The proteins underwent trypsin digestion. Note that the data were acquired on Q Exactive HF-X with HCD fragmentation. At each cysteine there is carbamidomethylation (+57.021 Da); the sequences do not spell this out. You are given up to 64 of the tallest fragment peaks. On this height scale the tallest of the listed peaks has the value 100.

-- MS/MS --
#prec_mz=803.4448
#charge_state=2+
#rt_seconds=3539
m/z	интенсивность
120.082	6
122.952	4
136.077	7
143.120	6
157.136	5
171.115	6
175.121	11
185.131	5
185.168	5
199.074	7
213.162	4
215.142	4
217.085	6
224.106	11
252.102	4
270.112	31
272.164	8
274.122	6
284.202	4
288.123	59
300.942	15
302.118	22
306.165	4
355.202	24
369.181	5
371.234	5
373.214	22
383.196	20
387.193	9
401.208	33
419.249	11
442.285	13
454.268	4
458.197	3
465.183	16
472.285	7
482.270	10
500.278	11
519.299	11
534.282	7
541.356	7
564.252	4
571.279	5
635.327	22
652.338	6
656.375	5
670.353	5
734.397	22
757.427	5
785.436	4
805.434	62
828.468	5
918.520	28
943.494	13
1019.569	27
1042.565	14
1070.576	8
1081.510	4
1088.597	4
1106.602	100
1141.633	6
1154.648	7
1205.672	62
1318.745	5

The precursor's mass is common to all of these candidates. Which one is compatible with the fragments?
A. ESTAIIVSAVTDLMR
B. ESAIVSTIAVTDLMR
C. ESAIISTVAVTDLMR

ESAIVSTIAVTDLMR (B).

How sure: secure
Fragment annotation:
- 1106.602: y(10)
- 1205.672: y(11)
- 805.434: y(7)
- 288.123: b(3)
- 401.208: b(4)
- 270.112: b(3)-H2O
- 918.520: y(8)
- 1019.569: y(9)
- 635.327: y(5)
- 373.214: a(4)
- 734.397: y(6)
- 383.196: b(4)-H2O
- 175.121: y(1)
- 419.249: y(3)
- 500.278: b(5)
- 482.270: b(5)-H2O
- 387.193: AVTD internal
- 272.164: SAI internal
- 199.074: b(2)-H2O
- 472.285: a(5)
- 534.282: y(4)
- 171.115: AV internal
- 217.085: b(2)
- 143.120: AV-CO internal
- 157.136: AI-CO internal
- 371.234: SAIV internal
- 1318.745: y(12)
- 185.131: AI internal
- 670.353: b(7)-H2O
- 185.168: IV-CO internal
- 306.165: y(2)
- 213.162: IV internal
- 284.202: AIV internal
- 215.142: TI internal
- 1088.597: y(10)-H2O